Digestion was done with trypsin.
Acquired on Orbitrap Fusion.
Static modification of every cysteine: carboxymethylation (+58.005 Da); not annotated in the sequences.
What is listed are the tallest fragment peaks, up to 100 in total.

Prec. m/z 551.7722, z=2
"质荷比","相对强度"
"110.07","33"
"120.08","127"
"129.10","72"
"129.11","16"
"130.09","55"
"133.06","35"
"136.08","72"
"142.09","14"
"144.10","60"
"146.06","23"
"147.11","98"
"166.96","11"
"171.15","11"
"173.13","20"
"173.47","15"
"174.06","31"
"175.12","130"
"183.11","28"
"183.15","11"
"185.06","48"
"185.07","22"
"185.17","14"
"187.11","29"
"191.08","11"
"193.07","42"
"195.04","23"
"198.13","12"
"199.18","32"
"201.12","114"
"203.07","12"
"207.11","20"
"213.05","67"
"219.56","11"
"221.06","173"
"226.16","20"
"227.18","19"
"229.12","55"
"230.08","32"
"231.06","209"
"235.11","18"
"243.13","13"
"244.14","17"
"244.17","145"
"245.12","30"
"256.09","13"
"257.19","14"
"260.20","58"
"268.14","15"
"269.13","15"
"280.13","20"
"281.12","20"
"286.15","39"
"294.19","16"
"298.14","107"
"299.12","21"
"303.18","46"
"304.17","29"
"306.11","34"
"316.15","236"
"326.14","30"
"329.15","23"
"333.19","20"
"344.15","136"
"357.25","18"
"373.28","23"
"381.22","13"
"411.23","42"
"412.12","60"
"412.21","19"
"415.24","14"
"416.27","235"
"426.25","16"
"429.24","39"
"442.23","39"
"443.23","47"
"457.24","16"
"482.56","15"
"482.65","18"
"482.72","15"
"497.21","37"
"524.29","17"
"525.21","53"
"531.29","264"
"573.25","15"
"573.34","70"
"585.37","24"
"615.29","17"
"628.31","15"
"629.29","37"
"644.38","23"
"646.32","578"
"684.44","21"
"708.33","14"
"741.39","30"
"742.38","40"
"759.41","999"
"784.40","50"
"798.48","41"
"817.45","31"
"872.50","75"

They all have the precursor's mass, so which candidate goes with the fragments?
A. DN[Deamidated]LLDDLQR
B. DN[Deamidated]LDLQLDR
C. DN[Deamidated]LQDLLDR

A, i.e. DN[Deamidated]LLDDLQR. Looking at matched b and y ions, we get 10 for A, 7 for B and 5 for C.

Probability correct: 98%
Peak annotations:
* 175.12 = y1
* 303.18 = y2
* 416.27 = y3
* 531.29 = y4
* 646.32 = y5
* 759.41 = y6
* 872.50 = y7
* 231.06 = b2
* 344.15 = b3
* 457.24 = b4
* 286.15 = y2-NH3
* 628.31 = y5-H2O
* 629.29 = y5-NH3
* 741.39 = y6-H2O
* 742.38 = y6-NH3
* 213.05 = b2-H2O
* 326.14 = b3-H2O
* 203.07 = a2
* 316.15 = a3
* 429.24 = a4
* 199.18 = int(LL-CO)
* 201.12 = int(N[Deamidated]L-CO)
* 227.18 = int(LL)
* 229.12 = int(N[Deamidated]L)